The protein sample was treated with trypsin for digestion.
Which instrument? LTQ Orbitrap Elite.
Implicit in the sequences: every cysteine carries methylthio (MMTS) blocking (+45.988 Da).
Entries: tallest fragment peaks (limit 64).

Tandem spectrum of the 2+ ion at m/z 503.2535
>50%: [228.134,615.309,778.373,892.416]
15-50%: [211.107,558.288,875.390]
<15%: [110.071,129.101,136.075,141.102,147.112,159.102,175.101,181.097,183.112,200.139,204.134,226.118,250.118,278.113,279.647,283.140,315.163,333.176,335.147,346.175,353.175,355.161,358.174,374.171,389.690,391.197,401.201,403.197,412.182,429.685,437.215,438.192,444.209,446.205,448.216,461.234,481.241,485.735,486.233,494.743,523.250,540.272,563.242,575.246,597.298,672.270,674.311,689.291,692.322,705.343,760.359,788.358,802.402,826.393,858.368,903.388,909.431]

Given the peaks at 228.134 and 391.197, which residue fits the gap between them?
The match is tyrosine (Y): gap 163.063, residue mass 163.063.

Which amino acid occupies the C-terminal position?
K, that is, lysine.

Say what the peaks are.
147.11 → y1
204.13 → y2
333.18 → y3
461.23 → y4
558.29 → y5
279.65 → y5^2
615.31 → y6
778.37 → y7
389.69 → y7^2
892.42 → y8
228.13 → b2
391.20 → b3
448.22 → b4
129.10 → y1-18
315.16 → y3-18
444.21 → y4-17
540.27 → y5-18
597.30 → y6-18
760.36 → y7-18
875.39 → y8-17
211.11 → b2-17
374.17 → b3-17
200.14 → a2
494.74 → precursor-17^2
226.12 → internal-PQ
250.12 → internal-NY-28
278.11 → internal-NY
283.14 → internal-GPQ
355.16 → internal-PQE
412.18 → internal-GPQE
446.21 → internal-YGPQ
136.08 → Imm-Y

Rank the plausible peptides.
- INYGPQEGK (confidence 99%)